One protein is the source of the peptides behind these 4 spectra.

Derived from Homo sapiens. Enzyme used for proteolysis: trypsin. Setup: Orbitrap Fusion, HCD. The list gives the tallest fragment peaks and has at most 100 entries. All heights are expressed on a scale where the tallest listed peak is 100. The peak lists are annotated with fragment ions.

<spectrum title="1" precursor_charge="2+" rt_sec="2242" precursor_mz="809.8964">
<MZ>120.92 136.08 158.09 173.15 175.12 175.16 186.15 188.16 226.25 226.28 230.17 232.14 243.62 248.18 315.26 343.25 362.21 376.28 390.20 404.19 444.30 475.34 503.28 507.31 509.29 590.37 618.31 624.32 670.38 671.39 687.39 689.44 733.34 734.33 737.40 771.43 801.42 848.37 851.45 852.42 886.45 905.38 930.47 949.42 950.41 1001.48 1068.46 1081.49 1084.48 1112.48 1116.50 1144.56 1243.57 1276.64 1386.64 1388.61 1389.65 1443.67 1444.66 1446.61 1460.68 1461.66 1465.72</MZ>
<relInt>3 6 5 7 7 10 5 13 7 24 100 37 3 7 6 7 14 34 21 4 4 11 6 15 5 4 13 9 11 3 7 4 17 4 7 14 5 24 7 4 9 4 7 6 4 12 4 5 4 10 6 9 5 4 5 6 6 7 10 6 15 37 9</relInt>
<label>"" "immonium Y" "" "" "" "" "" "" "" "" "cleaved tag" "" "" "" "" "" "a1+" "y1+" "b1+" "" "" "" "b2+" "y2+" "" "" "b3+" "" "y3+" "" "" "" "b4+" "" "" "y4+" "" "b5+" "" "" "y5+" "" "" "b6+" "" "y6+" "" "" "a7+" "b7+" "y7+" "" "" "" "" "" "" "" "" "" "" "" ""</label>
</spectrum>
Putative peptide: [+229.1629]-C[+57.0215]LDDDTYMK[+229.1629]
Certainty: 99%

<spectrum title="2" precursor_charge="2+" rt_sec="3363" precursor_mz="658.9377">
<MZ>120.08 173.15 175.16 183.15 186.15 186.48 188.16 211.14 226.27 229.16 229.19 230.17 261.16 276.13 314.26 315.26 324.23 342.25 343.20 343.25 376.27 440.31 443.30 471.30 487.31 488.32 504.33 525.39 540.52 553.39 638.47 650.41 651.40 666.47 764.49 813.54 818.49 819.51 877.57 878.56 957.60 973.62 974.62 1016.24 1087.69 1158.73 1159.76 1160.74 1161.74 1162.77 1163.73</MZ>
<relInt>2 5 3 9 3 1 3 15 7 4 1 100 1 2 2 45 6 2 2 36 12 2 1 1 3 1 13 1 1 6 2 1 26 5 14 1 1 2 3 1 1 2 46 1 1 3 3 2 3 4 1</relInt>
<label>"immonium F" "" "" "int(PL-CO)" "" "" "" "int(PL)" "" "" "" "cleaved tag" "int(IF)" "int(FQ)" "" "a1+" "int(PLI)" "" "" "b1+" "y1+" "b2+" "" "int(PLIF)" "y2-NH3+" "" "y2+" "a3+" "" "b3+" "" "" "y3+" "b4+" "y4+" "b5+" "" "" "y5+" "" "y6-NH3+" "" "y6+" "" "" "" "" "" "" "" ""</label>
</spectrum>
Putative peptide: [+229.1629]-IPLIFQK[+229.1629]
Certainty: 99%

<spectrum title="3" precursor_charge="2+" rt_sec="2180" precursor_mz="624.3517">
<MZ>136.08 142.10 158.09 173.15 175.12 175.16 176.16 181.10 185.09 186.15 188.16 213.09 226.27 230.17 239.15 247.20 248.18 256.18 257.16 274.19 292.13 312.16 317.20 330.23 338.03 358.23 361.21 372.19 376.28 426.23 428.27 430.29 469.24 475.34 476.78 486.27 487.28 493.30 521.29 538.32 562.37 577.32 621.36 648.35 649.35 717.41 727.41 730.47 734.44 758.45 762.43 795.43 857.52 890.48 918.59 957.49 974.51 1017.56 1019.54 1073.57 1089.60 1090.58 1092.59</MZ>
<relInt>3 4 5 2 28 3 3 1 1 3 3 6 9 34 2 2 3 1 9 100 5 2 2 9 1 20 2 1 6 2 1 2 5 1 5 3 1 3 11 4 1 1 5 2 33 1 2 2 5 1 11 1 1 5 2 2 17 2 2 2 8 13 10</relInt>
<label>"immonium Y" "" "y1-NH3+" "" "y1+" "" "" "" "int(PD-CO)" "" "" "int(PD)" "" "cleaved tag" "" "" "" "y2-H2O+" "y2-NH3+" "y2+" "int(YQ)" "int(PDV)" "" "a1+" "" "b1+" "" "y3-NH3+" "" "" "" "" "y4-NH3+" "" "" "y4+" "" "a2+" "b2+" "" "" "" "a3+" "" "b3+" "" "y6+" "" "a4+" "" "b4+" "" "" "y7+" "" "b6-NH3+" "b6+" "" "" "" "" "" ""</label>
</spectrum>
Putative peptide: [+229.1629]-QYQIPDVR
Certainty: 99%

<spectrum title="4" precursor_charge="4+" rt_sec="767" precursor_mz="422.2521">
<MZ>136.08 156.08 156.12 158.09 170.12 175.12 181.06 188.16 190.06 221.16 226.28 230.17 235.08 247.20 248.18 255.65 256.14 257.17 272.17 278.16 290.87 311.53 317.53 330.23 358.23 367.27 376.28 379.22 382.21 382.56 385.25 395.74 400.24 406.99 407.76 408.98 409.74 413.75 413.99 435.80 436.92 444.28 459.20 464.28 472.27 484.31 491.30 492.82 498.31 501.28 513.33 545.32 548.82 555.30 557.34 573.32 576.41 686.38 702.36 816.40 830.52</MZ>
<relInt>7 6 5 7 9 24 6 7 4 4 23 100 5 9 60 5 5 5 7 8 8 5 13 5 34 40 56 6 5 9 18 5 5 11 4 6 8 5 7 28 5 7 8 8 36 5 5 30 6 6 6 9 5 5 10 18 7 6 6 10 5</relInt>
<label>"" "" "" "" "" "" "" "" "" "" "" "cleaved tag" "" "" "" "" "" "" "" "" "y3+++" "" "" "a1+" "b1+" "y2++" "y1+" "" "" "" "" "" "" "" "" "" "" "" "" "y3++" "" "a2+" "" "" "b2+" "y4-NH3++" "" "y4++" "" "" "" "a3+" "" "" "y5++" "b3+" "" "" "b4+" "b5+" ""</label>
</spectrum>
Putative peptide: [+229.1629]-QNTENHK[+229.1629]K[+229.1629]
Certainty: 99%

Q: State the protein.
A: Rho GTPase-activating protein 18 (ARHGAP18, Q8N392).

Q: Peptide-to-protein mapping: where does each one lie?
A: QYQIPDVR (165-172), IPLIFQK (342-348), QNTENHKK (536-543), CLDDDTYMK (637-645).

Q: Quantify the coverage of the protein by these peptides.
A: 32 of the 663 residues, or 5%.